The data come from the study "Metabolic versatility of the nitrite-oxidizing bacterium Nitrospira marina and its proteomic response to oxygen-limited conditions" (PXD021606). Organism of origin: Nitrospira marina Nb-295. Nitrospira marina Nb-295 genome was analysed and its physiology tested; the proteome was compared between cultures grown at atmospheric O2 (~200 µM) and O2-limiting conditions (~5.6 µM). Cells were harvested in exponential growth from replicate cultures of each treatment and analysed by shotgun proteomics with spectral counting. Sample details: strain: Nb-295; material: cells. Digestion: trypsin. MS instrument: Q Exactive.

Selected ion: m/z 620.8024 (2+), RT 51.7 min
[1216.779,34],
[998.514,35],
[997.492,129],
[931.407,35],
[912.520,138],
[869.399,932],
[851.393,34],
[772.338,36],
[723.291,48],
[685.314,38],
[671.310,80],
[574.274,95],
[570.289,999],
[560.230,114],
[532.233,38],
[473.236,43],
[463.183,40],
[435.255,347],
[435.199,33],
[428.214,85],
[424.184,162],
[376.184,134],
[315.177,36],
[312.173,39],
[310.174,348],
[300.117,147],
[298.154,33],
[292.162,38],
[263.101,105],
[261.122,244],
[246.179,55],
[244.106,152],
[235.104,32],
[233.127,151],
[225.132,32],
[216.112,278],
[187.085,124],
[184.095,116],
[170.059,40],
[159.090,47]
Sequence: GWKPSDPYYK
Conf.: 0.99
Cleavages seen: 6 of 9; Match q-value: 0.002; Residues the ladder does not order: G1-W2, P4-S5, Y9-K10
Assigned peaks: y2 (310.174); y3 (473.236); y4 (570.289); y5 (685.314); y7 (869.399); y7^2+ (435.199); y8 (997.492); b2 (244.106); b6 (671.310); y2-H2O (292.162); y7-H2O (851.393); a2 (216.112); internal PY-CO (233.127); internal PY (261.122); internal PSD (300.117); internal WK (315.177); internal PYY (424.184); internal KPSD (428.214); internal PSDPY (560.230); internal PSDPYY (723.291); imm W (159.090)